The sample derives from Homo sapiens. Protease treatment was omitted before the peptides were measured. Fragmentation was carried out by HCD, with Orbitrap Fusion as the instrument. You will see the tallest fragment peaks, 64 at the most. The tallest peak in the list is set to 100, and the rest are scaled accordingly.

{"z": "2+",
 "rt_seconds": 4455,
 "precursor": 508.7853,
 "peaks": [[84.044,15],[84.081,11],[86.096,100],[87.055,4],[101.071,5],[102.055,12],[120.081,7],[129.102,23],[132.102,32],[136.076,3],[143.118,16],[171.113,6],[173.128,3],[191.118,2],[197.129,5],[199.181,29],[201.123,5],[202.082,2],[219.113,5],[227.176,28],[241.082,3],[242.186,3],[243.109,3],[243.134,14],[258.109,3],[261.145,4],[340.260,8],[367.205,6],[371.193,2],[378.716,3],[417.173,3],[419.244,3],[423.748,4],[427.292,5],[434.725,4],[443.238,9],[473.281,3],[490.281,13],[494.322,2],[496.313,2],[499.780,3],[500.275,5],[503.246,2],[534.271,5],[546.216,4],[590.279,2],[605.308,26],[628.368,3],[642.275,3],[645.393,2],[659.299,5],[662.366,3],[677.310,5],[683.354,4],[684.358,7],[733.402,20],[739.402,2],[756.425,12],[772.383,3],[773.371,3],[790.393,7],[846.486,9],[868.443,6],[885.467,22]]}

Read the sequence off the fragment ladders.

Neutral mass 1015.556 Da (precursor m/z 508.7853, 2+).

y ladder, starting at 19.018 for water plus a proton, read from the C-terminus:
y1 132.102: +113.084 = L/I
y2 261.145: +129.043 = E
y4 503.246: +242.101 = a gap that fits N + Q (order open)
y5 590.279: +87.033 = S
y6 677.310: +87.031 = S
y7 790.393: +113.083 = L/I
Going from the last y ion to the whole peptide (MH+): 226.17 = a gap consistent with L/I + L/I

b ladder (N-terminus first), start = proton (1.007):
b2 227.176: +226.169 = a gap consistent with L/I + L/I
b3 340.260: +113.084 = L/I
b4 427.292: +87.032 = S
b6 628.368: +201.076 = a gap that fits N + S (order open)
b7 756.425: +128.057 = Q
b8 885.467: +129.042 = E
MH+ less water exceeds the last b ion by 113.09, corresponding to L/I

Given the precursor mass, the b ion at 628.368 and the y ion at 503.246 break bonds that are 114.04 apart: N

From these steps alone: <226.169>LSSNQEL. L is written for L/I.

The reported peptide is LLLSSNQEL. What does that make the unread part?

LL accounts for the 226.169 gap (calc. 226.168).
Peptide mass: 1015.555 Da (calculated).

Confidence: 99%
Labelled peaks: 132.102 -> y_1 | 261.145 -> y_2 | 503.246 -> y_4 | 590.279 -> y_5 | 677.310 -> y_6 | 790.393 -> y_7 | 227.176 -> b_2 | 340.260 -> b_3 | 427.292 -> b_4 | 628.368 -> b_6 | 756.425 -> b_7 | 885.467 -> b_8 | 243.134 -> y_2-H2O | 371.193 -> y_3-H2O | 659.299 -> y_6-H2O | 772.383 -> y_7-H2O | 773.371 -> y_7-NH3 | 496.313 -> b_5-H2O | 739.402 -> b_7-NH3 | 868.443 -> b_8-NH3 | 199.181 -> a_2 | 499.780 -> precursor-H2O++ | 500.275 -> precursor-NH3++ | 173.128 -> internal-LS-CO | 201.123 -> internal-LS | 202.082 -> internal-SN | 243.109 -> internal-NQ | 258.109 -> internal-QE | 417.173 -> internal-SSNQ | 84.044 -> imm(E-H2O) | 86.096 -> imm(L/I) | 87.055 -> imm(N) | 101.071 -> imm(Q) | 102.055 -> imm(E)